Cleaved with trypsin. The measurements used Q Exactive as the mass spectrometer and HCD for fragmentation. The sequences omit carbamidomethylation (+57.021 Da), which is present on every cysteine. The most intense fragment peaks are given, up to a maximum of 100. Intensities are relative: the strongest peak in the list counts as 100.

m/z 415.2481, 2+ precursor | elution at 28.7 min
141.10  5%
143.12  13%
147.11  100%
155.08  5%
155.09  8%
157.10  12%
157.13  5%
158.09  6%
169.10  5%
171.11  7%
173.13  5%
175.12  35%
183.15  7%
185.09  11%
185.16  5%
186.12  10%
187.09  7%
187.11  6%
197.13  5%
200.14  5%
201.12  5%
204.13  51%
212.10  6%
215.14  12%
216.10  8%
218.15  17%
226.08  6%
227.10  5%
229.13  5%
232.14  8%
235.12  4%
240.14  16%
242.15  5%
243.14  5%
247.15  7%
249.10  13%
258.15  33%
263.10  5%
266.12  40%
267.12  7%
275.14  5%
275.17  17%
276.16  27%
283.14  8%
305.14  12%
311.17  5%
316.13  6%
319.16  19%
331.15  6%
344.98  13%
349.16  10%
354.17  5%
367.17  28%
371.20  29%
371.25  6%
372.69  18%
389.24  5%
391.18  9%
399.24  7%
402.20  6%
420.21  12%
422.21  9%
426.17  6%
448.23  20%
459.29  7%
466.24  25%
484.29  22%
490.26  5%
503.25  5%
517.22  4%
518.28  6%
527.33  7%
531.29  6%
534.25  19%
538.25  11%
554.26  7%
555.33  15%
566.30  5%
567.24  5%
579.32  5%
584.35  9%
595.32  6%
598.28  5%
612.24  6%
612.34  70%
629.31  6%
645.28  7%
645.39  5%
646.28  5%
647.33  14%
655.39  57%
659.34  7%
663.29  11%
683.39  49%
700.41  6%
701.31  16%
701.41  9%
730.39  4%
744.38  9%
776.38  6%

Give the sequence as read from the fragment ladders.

The neutral mass of the precursor (m/z 415.2481, 2+) is 828.482 Da.

y ladder from the C-terminus, baseline water + proton = 19.018:
y1 147.11: +128.09 = K
y2 218.15: +71.04 = A
y3 275.17: +57.02 = G
y5 459.29: +184.12 = a mass that would fit A + L/I
MH+ - last y ion: 370.20 = a gap that this step does not resolve

b series read N-terminus first; origin at a proton (1.007):
b? 371.20: +370.19 = a gap that this step does not resolve
b? 484.29: +113.09 = L/I
b? 555.33: +71.04 = A
b? 612.34: +57.01 = G
b? 683.39: +71.05 = A
Delta (MH+ - H2O - last b): 128.09 = K

Partial sequence: [370.19 Da]LAGAK. Leu and Ile weigh the same, so both are written L.

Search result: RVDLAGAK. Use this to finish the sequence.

- RVD: calculated 370.196, observed 370.19
Its calculated mass is 828.482 Da, and the precursor gives 828.482.

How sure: 0.95
Explained peaks:
147.11	y1
200.14	y2-H2O
201.12	y2-NH3
218.15	y2
242.15	int(LAG)
258.15	y3-NH3
275.17	y3
354.17	b3-NH3
371.20	b3
459.29	y5
484.29	b4
527.33	a5
555.33	b5
584.35	a6
595.32	b6-NH3
612.34	b6
655.39	y7-H2O
683.39	b7
Further peaks fit a co-eluting peptide: SPEELEK, 2+, precursor 416.21. Ions: b2 185.09, y2 276.16, y3 389.24, y4 518.28, y5 647.33, y6 744.38